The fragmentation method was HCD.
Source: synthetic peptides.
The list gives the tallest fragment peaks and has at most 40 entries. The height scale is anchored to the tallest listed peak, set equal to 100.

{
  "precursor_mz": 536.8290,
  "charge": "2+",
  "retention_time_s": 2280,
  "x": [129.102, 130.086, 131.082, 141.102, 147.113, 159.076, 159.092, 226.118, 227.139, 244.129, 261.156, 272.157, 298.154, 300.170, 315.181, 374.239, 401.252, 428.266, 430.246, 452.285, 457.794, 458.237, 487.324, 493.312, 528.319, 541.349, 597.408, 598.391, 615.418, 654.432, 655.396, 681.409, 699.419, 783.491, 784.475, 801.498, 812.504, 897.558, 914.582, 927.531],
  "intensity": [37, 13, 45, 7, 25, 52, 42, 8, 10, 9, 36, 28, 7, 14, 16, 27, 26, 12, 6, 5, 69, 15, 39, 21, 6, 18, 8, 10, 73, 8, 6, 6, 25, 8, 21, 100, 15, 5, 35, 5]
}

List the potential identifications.
SALWKILNK
Estimated probability: 99%
Lower-ranked matches: none close

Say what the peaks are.
129.102 is y1-H2O | 130.086 is y1-NH3 | 131.082 is a2 | 147.113 is y1 | 159.076 is b2 | 159.092 is imm W | 244.129 is y2-NH3 | 261.156 is y2 | 272.157 is b3 | 300.170 is internal-LW | 315.181 is internal-WK | 374.239 is y3 | 401.252 is y6²⁺ | 428.266 is internal-LWK | 430.246 is a4 | 457.794 is y7²⁺ | 458.237 is b4 | 487.324 is y4 | 493.312 is y8²⁺ | 528.319 is p-NH3²⁺ | 541.349 is internal-LWKI | 598.391 is y5-NH3 | 615.418 is y5 | 681.409 is b6-H2O | 699.419 is b6 | 784.475 is y6-NH3 | 801.498 is y6 | 812.504 is b7 | 897.558 is y7-NH3 | 914.582 is y7

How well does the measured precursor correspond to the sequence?
Calculated m/z 536.8293 implies an error of -0.6 ppm.

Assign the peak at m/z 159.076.
The peak at m/z 159.076 is the ion b2, which here means the first 2 residues (SA), charge 1+.

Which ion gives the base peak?
The ion observed at m/z 801.498 is y6. It represents the last 6 residues (WKILNK), charge 1+.

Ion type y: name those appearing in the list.
y1, y2, y3, y4, y5, y6, y7 and y8.